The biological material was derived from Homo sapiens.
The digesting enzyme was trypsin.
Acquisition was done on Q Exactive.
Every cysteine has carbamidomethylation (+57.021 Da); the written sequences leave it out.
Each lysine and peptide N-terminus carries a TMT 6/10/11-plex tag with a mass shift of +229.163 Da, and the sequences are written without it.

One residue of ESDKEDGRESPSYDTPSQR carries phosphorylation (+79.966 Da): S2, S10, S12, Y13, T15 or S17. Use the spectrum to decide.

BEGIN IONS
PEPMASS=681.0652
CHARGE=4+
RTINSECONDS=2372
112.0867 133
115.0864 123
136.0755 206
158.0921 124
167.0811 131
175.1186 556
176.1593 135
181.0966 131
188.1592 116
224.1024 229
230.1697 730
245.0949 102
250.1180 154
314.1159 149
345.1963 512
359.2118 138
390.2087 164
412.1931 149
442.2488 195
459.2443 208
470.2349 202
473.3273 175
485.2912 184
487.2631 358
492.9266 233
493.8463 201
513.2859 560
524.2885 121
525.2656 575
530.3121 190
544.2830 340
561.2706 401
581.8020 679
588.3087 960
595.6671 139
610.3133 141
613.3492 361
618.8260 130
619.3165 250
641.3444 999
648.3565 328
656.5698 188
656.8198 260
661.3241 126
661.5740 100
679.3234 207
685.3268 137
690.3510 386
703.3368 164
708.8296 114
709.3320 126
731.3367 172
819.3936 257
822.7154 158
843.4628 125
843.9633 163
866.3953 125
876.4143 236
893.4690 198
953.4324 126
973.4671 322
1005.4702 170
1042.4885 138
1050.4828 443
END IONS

The evidence from y8+ at 953.4324 and y9+ at 1050.4828 fits S10 and not S12. S10, not Y13, is consistent with y7+ at 866.3953, y8+ at 953.4324 and y9+ at 1050.4828. The ion evidence from y5+ at 588.3087, y6+ at 703.3368 and y9+ at 1050.4828 matches a modified S10 and not a modification on T15. The modification resides on S10; written in full, ESDKEDGRES[Phospho]PSYDTPSQR.

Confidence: secure, 99%
Annotated peaks: 112.0867 [immonium R-NH3], 136.0755 [immonium Y], 158.0921 [y1-NH3+], 175.1186 [y1+], 230.1697 [tag ion], 359.2118 [b1+], 390.2087 [y3+], 459.2443 [b8+++], 470.2349 [y4-NH3+], 487.2631 [y4+], 524.2885 [b5++], 561.2706 [b3+], 581.8020 [b6++], 588.3087 [y5+], 610.3133 [b7++], 656.5698 [parent-H3PO4++++], 656.8198 [parent-H3PO4++++ iso1], 685.3268 [y6-H2O+], 703.3368 [y6+], 731.3367 [y13-H3PO4++], 866.3953 [y7+], 953.4324 [y8+], 1050.4828 [y9+]